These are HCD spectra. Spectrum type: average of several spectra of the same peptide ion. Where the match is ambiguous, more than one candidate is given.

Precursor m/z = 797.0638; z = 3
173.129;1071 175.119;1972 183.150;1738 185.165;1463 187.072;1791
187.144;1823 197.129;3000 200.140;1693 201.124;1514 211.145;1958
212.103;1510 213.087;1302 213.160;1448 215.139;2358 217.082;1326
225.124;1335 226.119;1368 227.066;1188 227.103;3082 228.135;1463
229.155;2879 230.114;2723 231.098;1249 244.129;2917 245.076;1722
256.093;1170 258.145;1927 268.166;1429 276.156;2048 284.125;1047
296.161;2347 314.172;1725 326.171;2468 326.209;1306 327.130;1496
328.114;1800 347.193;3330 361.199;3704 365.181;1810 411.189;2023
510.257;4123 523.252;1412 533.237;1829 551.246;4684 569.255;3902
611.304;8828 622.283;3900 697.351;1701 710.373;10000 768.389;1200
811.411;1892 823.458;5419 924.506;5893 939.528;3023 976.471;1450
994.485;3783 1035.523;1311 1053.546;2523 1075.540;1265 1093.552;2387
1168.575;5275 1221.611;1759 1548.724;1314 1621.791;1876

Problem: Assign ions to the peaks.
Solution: 276.156: y2+ +EK, 347.193: y3+ +A, 510.257: y4+ +Y, 611.304: y5+ +T, 710.373: y6+ +V, 823.458: y7+ +L, 924.506: y8+ +T, 1053.546: y9+ +E, 1168.575: y10+ +D, 1621.791: y14+, 225.124: b2+ +Q(pyro)L, 296.161: b3+ +A, 411.189: b4+ +D, 569.255: b6+ +GT, 768.389: b8+ +AK, 994.485: b10+ +PE, 1093.552: b11+ +V, 1221.611: b12+ +Q, 258.145: y2-H2O+, 551.246: b6-H2O+, 622.283: b7-H2O+, 976.471: b10-H2O+, 1075.540: b11-H2O+, 1548.724: b15-H2O+, 197.129: a2+, 268.166: a3+, 173.129: int. VT-CO, 185.165: int. LV-CO, 187.072: int. AD, 187.144: int. TL-CO, 200.140: int. AK, 201.124: int. VT, 212.103: int. GTA-H2O, 213.087: int. ET-H2O, 213.160: int. LV, 215.139: int. TL, 217.082: int. DE-CO, 227.066: int. DE-H2O, 227.103: int. PE, 228.135: int. VQ, 230.114: int. GTA, 231.098: int. ET, 245.076: int. DE, 326.171: int. PEV

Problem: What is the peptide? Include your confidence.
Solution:
1. Q(pyro)LADGTAKPEVQDETLVTYAEK (confidence 0.99)

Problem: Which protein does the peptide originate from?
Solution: Methionyl-tRNA formyltransferase (fmt, P23882), residues 186 to 207.

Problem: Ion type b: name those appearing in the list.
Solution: b2, b3, b4, b6, b8, b10, b11 and b12.

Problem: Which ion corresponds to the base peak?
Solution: The peak at m/z 710.373 comes from y6+, that is, the last 6 residues (VTYAEK), charge 1+.